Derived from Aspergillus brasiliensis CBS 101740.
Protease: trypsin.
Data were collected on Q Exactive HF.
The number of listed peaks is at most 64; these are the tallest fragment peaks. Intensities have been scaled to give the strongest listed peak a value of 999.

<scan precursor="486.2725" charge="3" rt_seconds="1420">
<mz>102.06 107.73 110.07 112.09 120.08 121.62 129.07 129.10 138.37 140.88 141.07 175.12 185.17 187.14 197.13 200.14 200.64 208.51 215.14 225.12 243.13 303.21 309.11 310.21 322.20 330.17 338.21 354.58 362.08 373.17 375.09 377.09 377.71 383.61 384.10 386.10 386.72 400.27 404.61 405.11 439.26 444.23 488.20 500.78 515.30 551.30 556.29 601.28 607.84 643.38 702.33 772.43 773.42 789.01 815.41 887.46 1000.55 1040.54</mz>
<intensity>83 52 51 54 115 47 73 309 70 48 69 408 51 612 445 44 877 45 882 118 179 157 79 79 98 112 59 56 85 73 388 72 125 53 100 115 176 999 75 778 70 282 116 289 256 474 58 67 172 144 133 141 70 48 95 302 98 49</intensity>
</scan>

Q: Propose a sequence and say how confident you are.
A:
- ELLTLDEKDPKR	near certain, 99%

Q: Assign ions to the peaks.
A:
| m/z | ion |
|---|---|
| 175.12 | y1 |
| 303.21 | y2 |
| 400.27 | y3 |
| 200.64 | y3^2 |
| 515.30 | y4 |
| 643.38 | y5 |
| 322.20 | y5^2 |
| 772.43 | y6 |
| 386.72 | y6^2 |
| 887.46 | y7 |
| 444.23 | y7^2 |
| 1000.55 | y8 |
| 500.78 | y8^2 |
| 551.30 | y9^2 |
| 607.84 | y10^2 |
| 243.13 | b2 |
| 377.71 | y6-H2O^2 |
| 225.12 | b2-H2O |
| 338.21 | b3-H2O |
| 439.26 | b4-H2O |
| 102.06 | a1 |
| 215.14 | a2 |
| 330.17 | int(TLD) |
| 373.17 | int(DEK) |
| 488.20 | int(DEKD) |
| 112.09 | imm(R-NH3) |

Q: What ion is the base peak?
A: Peak m/z 400.27 -> y3: the last 3 residues (PKR), charge 1+.

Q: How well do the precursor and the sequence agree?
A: Taking 486.2717 as the calculated m/z, the error equals +1.6 ppm.